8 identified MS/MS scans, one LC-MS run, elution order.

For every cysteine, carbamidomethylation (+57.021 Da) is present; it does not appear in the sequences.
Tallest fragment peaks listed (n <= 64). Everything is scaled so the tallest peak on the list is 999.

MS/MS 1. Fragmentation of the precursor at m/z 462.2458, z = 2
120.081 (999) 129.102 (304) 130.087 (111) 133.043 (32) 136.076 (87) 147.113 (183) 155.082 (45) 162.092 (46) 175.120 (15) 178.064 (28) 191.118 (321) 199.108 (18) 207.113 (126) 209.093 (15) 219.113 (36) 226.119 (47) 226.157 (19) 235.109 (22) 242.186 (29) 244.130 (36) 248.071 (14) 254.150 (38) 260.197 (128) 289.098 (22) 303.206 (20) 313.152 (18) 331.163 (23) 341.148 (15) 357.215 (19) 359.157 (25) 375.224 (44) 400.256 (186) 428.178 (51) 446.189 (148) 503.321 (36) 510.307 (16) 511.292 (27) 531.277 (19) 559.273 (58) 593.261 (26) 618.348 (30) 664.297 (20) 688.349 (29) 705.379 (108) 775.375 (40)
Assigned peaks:
| m/z | ion |
|---|---|
| 147.113 | y1 +K |
| 260.197 | y2 +L |
| 375.224 | y3 +D |
| 503.321 | y4 +K |
| 618.348 | y5 +D |
| 705.379 | y6 +S |
| 219.113 | b2 +AF |
| 664.297 | b6 |
| 129.102 | y1-H2O |
| 130.087 | y1-NH3 |
| 242.186 | y2-H2O |
| 357.215 | y3-H2O |
| 688.349 | y6-NH3 |
| 191.118 | a2 |
| 207.113 | int FS-CO |
| 235.109 | int FS |
| 244.130 | int DK |
| 313.152 | int SDK-H2O |
| 331.163 | int SDK |
| 359.157 | int DKD |
| 446.189 | int SDKD |
| 120.081 | imm. F |
Rank 1: AFSDKDLK (0.99)
Bond coverage: 6 of 7

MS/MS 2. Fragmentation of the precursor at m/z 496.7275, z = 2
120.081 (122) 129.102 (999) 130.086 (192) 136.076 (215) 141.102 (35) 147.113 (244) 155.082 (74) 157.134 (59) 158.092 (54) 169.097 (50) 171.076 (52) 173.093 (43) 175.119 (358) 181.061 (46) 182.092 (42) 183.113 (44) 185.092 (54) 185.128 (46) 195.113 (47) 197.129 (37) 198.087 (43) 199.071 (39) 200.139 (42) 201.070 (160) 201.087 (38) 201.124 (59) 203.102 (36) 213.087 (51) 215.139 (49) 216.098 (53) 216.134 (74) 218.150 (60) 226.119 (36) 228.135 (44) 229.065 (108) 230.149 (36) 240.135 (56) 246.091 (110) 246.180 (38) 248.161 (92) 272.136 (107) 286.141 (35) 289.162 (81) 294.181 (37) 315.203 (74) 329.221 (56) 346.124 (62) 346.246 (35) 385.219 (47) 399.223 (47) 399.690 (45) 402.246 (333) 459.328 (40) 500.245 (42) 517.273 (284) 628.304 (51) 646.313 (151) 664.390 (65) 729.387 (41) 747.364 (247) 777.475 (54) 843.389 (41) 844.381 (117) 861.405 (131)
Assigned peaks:
| m/z | ion |
|---|---|
| 175.119 | y1 +R |
| 289.162 | y2 +N |
| 402.246 | y3 +L |
| 517.273 | y4 +D |
| 646.313 | y5 +E |
| 747.364 | y6 +T |
| 861.405 | y7 +N |
| 246.091 | b2 +MN |
| 158.092 | y1-NH3 |
| 272.136 | y2-NH3 |
| 385.219 | y3-NH3 |
| 500.245 | y4-NH3 |
| 628.304 | y5-H2O |
| 843.389 | y7-H2O |
| 844.381 | y7-NH3 |
| 229.065 | b2-NH3 |
| 346.124 | int TED |
Rank 1: MNTEDLNR (0.99)
Bond coverage: 7 of 7

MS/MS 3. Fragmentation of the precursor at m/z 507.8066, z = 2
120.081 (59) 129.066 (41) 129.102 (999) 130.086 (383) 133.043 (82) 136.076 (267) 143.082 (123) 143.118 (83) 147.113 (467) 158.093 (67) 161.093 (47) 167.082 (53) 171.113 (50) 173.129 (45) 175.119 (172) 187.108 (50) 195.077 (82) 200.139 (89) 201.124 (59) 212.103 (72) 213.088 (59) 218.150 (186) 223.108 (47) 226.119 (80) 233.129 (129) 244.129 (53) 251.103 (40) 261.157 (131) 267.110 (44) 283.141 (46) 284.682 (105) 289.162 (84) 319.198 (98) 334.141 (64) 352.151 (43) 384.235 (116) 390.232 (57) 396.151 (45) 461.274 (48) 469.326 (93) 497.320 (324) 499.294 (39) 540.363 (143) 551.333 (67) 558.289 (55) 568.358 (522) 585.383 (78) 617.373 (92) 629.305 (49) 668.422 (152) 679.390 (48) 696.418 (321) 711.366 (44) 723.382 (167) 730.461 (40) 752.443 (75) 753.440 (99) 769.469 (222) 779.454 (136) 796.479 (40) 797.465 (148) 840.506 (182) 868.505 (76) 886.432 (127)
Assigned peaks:
| m/z | ion |
|---|---|
| 147.113 | y1 +K |
| 218.150 | y2 +A |
| 319.198 | y3 +T |
| 384.235 | b3 +RLN |
| 497.320 | b4 +L |
| 568.358 | b5 +A |
| 284.682 | b5++ |
| 696.418 | b6 +Q |
| 797.465 | b7 +T |
| 868.505 | b8 +A |
| 129.102 | y1-H2O |
| 130.086 | y1-NH3 |
| 200.139 | y2-H2O |
| 201.124 | y2-NH3 |
| 551.333 | b5-NH3 |
| 679.390 | b6-NH3 |
| 779.454 | b7-H2O |
| 390.232 | b7-H2O++ |
| 469.326 | a4 |
| 540.363 | a5 |
| 668.422 | a6 |
| 769.469 | a7 |
| 840.506 | a8 |
| 499.294 | p-NH3++ |
Rank 1: RLNLAQTAK (0.99)
Bond coverage: 6 of 8

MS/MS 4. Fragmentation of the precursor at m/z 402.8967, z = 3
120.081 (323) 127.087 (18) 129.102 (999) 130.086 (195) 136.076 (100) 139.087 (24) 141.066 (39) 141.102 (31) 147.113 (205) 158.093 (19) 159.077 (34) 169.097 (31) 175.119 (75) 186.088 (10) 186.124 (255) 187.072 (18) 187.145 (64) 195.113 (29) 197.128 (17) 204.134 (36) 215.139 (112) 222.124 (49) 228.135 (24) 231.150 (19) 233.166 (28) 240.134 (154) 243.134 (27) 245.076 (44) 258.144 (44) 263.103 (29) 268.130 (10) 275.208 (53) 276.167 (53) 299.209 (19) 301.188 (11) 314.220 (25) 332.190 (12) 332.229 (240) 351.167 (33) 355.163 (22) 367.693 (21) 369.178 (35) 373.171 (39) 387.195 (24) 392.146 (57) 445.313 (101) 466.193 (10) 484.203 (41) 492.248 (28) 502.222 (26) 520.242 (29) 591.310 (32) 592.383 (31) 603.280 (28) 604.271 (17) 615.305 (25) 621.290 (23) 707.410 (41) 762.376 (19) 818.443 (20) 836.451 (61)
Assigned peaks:
| m/z | ion |
|---|---|
| 147.113 | y1 +K |
| 275.208 | y2 +K |
| 332.229 | y3 +G |
| 445.313 | y4 +I |
| 592.383 | y5 +F |
| 707.410 | y6 +D |
| 836.451 | y7 +E |
| 243.134 | b2 +LE |
| 615.305 | b5 +KED |
| 129.102 | y1-H2O |
| 130.086 | y1-NH3 |
| 314.220 | y3-H2O |
| 818.443 | y7-H2O |
| 373.171 | b6-NH3++ |
| 215.139 | a2 |
| 299.209 | int IGK |
| 392.146 | int EDF |
| 520.242 | int KEDF |
| 120.081 | imm. F |
Rank 1: LEKEDFIGKK (0.99)
Bond coverage: 8 of 9

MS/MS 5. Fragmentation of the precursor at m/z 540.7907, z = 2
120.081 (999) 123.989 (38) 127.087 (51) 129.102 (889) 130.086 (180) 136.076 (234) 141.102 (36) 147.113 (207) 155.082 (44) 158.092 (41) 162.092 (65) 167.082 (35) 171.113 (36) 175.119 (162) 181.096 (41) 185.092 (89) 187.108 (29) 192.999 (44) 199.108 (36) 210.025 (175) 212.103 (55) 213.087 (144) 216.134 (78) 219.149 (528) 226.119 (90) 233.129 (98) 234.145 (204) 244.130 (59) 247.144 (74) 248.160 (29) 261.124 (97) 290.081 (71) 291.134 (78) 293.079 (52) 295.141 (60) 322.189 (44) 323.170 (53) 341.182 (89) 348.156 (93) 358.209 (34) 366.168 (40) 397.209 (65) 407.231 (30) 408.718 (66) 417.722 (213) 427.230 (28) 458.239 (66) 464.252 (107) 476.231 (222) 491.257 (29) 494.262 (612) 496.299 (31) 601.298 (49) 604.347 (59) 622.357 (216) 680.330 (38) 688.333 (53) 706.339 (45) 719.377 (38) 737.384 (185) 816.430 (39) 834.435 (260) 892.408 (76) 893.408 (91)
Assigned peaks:
| m/z | ion |
|---|---|
| 147.113 | y1 +K |
| 234.145 | y2 +S |
| 397.209 | y3 +Y |
| 494.262 | y4 +P |
| 622.357 | y5 +K |
| 737.384 | y6 +D |
| 834.435 | y7 +P |
| 417.722 | y7++ |
| 491.257 | y8++ +F |
| 247.144 | b2 +VF |
| 129.102 | y1-H2O |
| 130.086 | y1-NH3 |
| 216.134 | y2-H2O |
| 604.347 | y5-H2O |
| 719.377 | y6-H2O |
| 816.430 | y7-H2O |
| 408.718 | y7-H2O++ |
| 219.149 | a2 |
| 185.092 | int PD-CO |
| 213.087 | int PD |
| 233.129 | int PY-CO |
| 244.130 | int DK |
| 261.124 | int PY |
| 341.182 | int PDK |
| 348.156 | int PYS |
| 601.298 | int PDKPY |
| 688.333 | int PDKPYS |
| 120.081 | imm. F |
| 136.076 | imm. Y |
Rank 1: VFPDKPYSK (0.99)
Bond coverage: 8 of 8

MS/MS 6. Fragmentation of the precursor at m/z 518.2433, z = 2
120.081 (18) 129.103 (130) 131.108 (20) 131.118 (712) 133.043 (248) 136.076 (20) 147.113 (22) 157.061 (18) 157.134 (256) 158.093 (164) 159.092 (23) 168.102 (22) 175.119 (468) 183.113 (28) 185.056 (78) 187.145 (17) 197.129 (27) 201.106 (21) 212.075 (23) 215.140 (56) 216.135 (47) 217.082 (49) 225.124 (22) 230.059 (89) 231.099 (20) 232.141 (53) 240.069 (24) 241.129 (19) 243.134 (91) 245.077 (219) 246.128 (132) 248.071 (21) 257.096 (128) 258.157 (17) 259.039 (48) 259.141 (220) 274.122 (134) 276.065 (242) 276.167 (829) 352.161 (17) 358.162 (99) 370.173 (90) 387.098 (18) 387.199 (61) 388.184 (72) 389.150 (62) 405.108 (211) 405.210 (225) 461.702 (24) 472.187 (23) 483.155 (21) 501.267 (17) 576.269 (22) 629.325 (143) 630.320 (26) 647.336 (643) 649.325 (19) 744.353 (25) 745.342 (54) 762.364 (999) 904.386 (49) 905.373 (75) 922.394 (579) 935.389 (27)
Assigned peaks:
| m/z | ion |
|---|---|
| 175.119 | y1 +R |
| 276.167 | y2 +T |
| 405.210 | y3 +E |
| 647.336 | y5 +EL |
| 762.364 | y6 +D |
| 922.394 | y7 +C |
| 461.702 | y7++ |
| 274.122 | b2 +LC |
| 389.150 | b3 +D |
| 158.093 | y1-NH3 |
| 258.157 | y2-H2O |
| 259.141 | y2-NH3 |
| 387.199 | y3-H2O |
| 388.184 | y3-NH3 |
| 501.267 | y4-NH3 |
| 629.325 | y5-H2O |
| 744.353 | y6-H2O |
| 745.342 | y6-NH3 |
| 904.386 | y7-H2O |
| 905.373 | y7-NH3 |
| 246.128 | a2 |
| 215.140 | int EL-CO |
| 217.082 | int DE-CO |
| 225.124 | int EL-H2O |
| 231.099 | int ET |
| 243.134 | int EL |
| 245.077 | int DE |
| 248.071 | int CD-CO |
| 276.065 | int CD |
| 358.162 | int DEL |
| 387.098 | int CDE-H2O |
| 405.108 | int CDE |
| 133.043 | imm. C(cam) |
Rank 1: LCDELETR (0.99)
Bond coverage: 6 of 7

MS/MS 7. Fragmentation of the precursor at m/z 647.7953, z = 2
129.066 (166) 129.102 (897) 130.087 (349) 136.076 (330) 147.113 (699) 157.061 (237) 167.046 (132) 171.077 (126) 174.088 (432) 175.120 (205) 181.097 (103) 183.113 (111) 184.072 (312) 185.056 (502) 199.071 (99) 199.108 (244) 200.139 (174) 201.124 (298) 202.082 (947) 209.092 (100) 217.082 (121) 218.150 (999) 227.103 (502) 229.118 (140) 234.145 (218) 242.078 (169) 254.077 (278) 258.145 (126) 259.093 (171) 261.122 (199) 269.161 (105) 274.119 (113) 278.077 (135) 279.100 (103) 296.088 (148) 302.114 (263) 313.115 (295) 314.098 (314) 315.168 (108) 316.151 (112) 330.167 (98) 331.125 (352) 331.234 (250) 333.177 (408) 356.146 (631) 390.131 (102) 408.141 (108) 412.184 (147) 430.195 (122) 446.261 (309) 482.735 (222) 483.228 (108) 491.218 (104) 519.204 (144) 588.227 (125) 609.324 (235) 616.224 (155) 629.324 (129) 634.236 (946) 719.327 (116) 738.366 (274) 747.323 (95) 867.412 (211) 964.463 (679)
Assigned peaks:
| m/z | ion |
|---|---|
| 147.113 | y1 +K |
| 218.150 | y2 +A |
| 331.234 | y3 +I |
| 446.261 | y4 +D |
| 609.324 | y5 +Y |
| 738.366 | y6 +E |
| 867.412 | y7 +E |
| 964.463 | y8 +P |
| 482.735 | y8++ |
| 202.082 | b2 +NS |
| 331.125 | b3 +E |
| 129.102 | y1-H2O |
| 130.087 | y1-NH3 |
| 200.139 | y2-H2O |
| 201.124 | y2-NH3 |
| 184.072 | b2-H2O |
| 185.056 | b2-NH3 |
| 313.115 | b3-H2O |
| 314.098 | b3-NH3 |
| 174.088 | a2 |
| 199.071 | int SE-H2O |
| 199.108 | int EP-CO |
| 209.092 | int EP-H2O |
| 217.082 | int SE |
| 227.103 | int EP |
| 229.118 | int DI |
| 259.093 | int EE |
| 279.100 | int YD |
| 356.146 | int EPE |
| 390.131 | int EYD-H2O |
| 408.141 | int EYD |
| 634.236 | int PEEYD |
| 747.323 | int PEEYDI |
| 136.076 | imm. Y |
Rank 1: NSEPEEYDIAK (0.99)
Bond coverage: 9 of 10

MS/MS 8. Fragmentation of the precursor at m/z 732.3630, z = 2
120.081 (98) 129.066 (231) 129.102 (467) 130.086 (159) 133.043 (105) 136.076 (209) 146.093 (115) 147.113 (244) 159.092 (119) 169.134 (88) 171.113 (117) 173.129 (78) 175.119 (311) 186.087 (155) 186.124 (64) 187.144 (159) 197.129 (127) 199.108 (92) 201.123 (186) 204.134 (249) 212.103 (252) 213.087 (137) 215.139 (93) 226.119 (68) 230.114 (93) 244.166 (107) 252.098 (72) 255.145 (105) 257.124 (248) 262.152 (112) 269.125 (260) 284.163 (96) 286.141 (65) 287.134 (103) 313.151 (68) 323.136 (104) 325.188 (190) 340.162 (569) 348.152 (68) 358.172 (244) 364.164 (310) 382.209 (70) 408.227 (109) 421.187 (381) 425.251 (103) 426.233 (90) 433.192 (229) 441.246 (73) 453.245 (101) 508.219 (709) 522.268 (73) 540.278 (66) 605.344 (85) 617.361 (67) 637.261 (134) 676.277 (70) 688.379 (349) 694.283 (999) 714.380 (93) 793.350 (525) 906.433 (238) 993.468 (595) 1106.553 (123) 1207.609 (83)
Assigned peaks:
| m/z | ion |
|---|---|
| 147.113 | y1 +K |
| 204.134 | y2 +G |
| 364.164 | y3 +C |
| 421.187 | y4 +G |
| 508.219 | y5 +S |
| 637.261 | y6 +E |
| 694.283 | y7 +G |
| 793.350 | y8 +V |
| 906.433 | y9 +L |
| 993.468 | y10 +S |
| 1106.553 | y11 +I |
| 1207.609 | y12 +T |
| 129.066 | b2 +AG |
| 257.124 | b3 +Q |
| 358.172 | b4 +T |
| 129.102 | y1-H2O |
| 130.086 | y1-NH3 |
| 186.124 | y2-H2O |
| 676.277 | y7-H2O |
| 340.162 | b4-H2O |
| 453.245 | b5-H2O |
| 540.278 | b6-H2O |
| 173.129 | int IS-CO |
| 186.087 | int GQ |
| 187.144 | int TI-CO |
| 197.129 | int TI-H2O |
| 201.123 | int IS |
| 212.103 | int QT-H2O |
| 215.139 | int TI |
| 230.114 | int QT |
| 269.125 | int GQT-H2O |
| 286.141 | int VGE |
| 287.134 | int GQT |
| 133.043 | imm. C(cam) |
Rank 1: AGQTISLVGESGCGK (0.99)
Bond coverage: 13 of 14

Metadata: Sample organism: Treponema denticola ATCC 35405. Conditions of this sample: strain: ATCC 35405. Proteolytic enzyme: trypsin. The peptide ions were fragmented by HCD; the mass spectrometer was Q Exactive.